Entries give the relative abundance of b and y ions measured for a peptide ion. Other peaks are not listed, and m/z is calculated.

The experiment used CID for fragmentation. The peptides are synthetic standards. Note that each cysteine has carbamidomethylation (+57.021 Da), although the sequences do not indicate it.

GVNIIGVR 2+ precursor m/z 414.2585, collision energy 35
* 157.097 [17] "b2+"
* 175.119 [12] "y1+"
* 222.650 [1] "y4++"
* 271.140 [17] "b3+"
* 274.187 [12] "y2+"
* 279.192 [1] "y5++"
* 331.209 [80] "y3+"
* 336.214 [37] "y6++"
* 384.224 [63] "b4+"
* 444.293 [100] "y4+"
* 497.308 [61] "b5+"
* 554.330 [9] "b6+"
* 557.377 [18] "y5+"
* 653.398 [10] "b7+"
* 671.420 [61] "y6+"
* 770.488 [1] "y7+"

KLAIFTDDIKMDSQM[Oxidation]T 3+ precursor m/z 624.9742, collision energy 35
* 242.186 [2] "b2+"
* 267.101 [7] "y2+"
* 287.192 [1] "b5++"
* 313.223 [2] "b3+"
* 395.159 [2] "y3+"
* 395.229 [2] "b7++"
* 426.307 [6] "b4+"
* 428.681 [1] "y7++"
* 452.742 [1] "b8++"
* 482.192 [6] "y4+"
* 485.223 [2] "y8++"
* 509.284 [4] "b9++"
* 542.736 [3] "y9++"
* 573.376 [23] "b5+"
* 600.250 [3] "y10++"
* 638.852 [7] "b11++"
* 674.424 [2] "b6+"
* 696.366 [37] "b12++"
* 724.308 [2] "y12++"
* 728.259 [5] "y6+"
* 739.882 [8] "b13++"
* 780.850 [1] "y13++"
* 789.451 [6] "b7+"
* 803.911 [100] "b14++"
* 816.368 [4] "y14++"
* 856.354 [4] "y7+"
* 872.910 [8] "y15++"
* 877.429 [77] "b15++"
* 904.477 [27] "b8+"
* 969.438 [1] "y8+"
* 1017.562 [12] "b9+"
* 1084.465 [1] "y9+"
* 1145.656 [1] "b10+"
* 1199.492 [1] "y10+"
* 1276.697 [1] "b11+"
* 1300.540 [1] "y11+"
* 1391.724 [1] "b12+"
* 1478.756 [1] "b13+"

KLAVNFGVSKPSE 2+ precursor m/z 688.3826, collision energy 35
* 235.092 [7] "y2+"
* 242.186 [2] "b2+"
* 313.223 [4] "b3+"
* 332.145 [61] "y3+"
* 337.205 [1] "b6++"
* 352.185 [1] "y7++"
* 412.292 [10] "b4+"
* 415.250 [1] "b8++"
* 460.240 [10] "y4+"
* 482.740 [1] "y9++"
* 526.335 [4] "b5+"
* 532.275 [1] "y10++"
* 547.272 [20] "y5+"
* 571.340 [11] "b11++"
* 614.856 [12] "b12++"
* 624.335 [7] "y12++"
* 646.341 [5] "y6+"
* 673.403 [13] "b6+"
* 703.362 [21] "y7+"
* 730.425 [5] "b7+"
* 829.493 [35] "b8+"
* 850.430 [16] "y8+"
* 916.525 [19] "b9+"
* 964.473 [28] "y9+"
* 1044.620 [100] "b10+"
* 1063.542 [13] "y10+"
* 1134.579 [27] "y11+"
* 1141.673 [1] "b11+"
* 1228.705 [1] "b12+"
* 1247.663 [17] "y12+"

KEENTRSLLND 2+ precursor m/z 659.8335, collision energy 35
* 248.088 [7] "y2+"
* 258.145 [4] "b2+"
* 359.198 [1] "y6++"
* 361.172 [6] "y3+"
* 379.693 [1] "b6++"
* 387.187 [4] "b3+"
* 423.209 [1] "b7++"
* 474.256 [2] "y4+"
* 479.751 [9] "b8++"
* 501.230 [2] "b4+"
* 531.265 [3] "y9++"
* 536.293 [53] "b9++"
* 561.288 [6] "y5+"
* 593.315 [100] "b10++"
* 602.278 [21] "b5+"
* 717.389 [7] "y6+"
* 758.379 [10] "b6+"
* 818.437 [10] "y7+"
* 845.411 [3] "b7+"
* 932.480 [18] "y8+"
* 958.495 [16] "b8+"
* 1061.522 [30] "y9+"
* 1071.579 [19] "b9+"
* 1185.622 [1] "b10+"
* 1190.565 [36] "y10+"

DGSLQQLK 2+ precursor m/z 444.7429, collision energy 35
* 147.113 [22] "y1+"
* 173.056 [14] "b2+"
* 258.661 [1] "y4++"
* 260.088 [52] "b3+"
* 260.197 [52] "y2+"
* 315.203 [6] "y5++"
* 358.719 [25] "y6++"
* 373.172 [16] "b4+"
* 387.229 [9] "y7++"
* 388.255 [46] "y3+"
* 501.230 [13] "b5+"
* 516.314 [100] "y4+"
* 629.289 [71] "b6+"
* 629.398 [71] "y5+"
* 716.430 [29] "y6+"
* 742.373 [37] "b7+"
* 773.452 [1] "y7+"

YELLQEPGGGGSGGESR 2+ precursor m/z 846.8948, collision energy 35
* 262.151 [1] "y2+"
* 293.113 [6] "b2+"
* 382.170 [1] "y9++"
* 391.194 [1] "y3+"
* 406.197 [10] "b3+"
* 410.681 [1] "y10++"
* 448.215 [1] "y4+"
* 459.207 [1] "y11++"
* 505.237 [2] "y5+"
* 519.281 [5] "b4+"
* 523.729 [1] "y12++"
* 587.758 [2] "y13++"
* 592.269 [2] "y6+"
* 644.300 [4] "y14++"
* 647.340 [8] "b5+"
* 649.290 [4] "y7+"
* 700.842 [14] "y15++"
* 706.311 [4] "y8+"
* 763.333 [4] "y9+"
* 765.363 [1] "y16++"
* 776.383 [27] "b6+"
* 820.354 [4] "y10+"
* 873.435 [1] "b7+"
* 917.407 [100] "y11+"
* 930.457 [2] "b8+"
* 987.478 [2] "b9+"
* 1044.500 [2] "b10+"
* 1046.450 [35] "y12+"
* 1101.521 [1] "b11+"
* 1174.508 [18] "y13+"
* 1188.553 [2] "b12+"
* 1245.575 [1] "b13+"
* 1287.592 [6] "y14+"
* 1302.596 [1] "b14+"
* 1400.676 [2] "y15+"
* 1431.639 [2] "b15+"
* 1518.671 [1] "b16+"
* 1529.719 [1] "y16+"